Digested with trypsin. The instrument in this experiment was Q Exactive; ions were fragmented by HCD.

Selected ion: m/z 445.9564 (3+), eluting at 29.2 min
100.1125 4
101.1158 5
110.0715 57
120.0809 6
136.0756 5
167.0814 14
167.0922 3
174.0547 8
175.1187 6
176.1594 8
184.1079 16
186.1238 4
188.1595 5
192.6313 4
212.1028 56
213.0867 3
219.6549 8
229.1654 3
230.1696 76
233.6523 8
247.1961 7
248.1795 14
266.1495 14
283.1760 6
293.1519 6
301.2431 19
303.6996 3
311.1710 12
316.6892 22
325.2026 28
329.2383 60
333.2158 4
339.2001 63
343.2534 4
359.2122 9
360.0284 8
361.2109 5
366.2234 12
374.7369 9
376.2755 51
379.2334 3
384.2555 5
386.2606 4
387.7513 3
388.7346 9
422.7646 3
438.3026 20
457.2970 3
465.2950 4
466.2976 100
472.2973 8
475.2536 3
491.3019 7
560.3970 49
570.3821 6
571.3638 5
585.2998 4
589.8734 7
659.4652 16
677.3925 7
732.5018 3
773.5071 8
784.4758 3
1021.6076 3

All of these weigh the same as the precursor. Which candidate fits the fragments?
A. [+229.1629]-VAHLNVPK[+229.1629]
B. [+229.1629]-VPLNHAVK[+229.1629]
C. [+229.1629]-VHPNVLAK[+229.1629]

The answer is C. b and y ions that find a matching peak: 2 for A, 2 for B and 10 for C.

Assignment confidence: very high, 99%
Annotated peaks: b2 = 466.2976 | tag ion = 230.1696 | b4^2+ = 339.2001 | b1 = 329.2383 | imm H = 110.0715 | internal PN = 212.1028 | y1 = 376.2755 | y3 = 560.3970 | a2 = 438.3026 | a1 = 301.2431 | y4 = 659.4652 | internal PN-CO = 184.1079 | internal PNV = 311.1710 | b5^2+ = 388.7346 | b2^2+ = 233.6523 | y5 = 773.5071 | b4 = 677.3925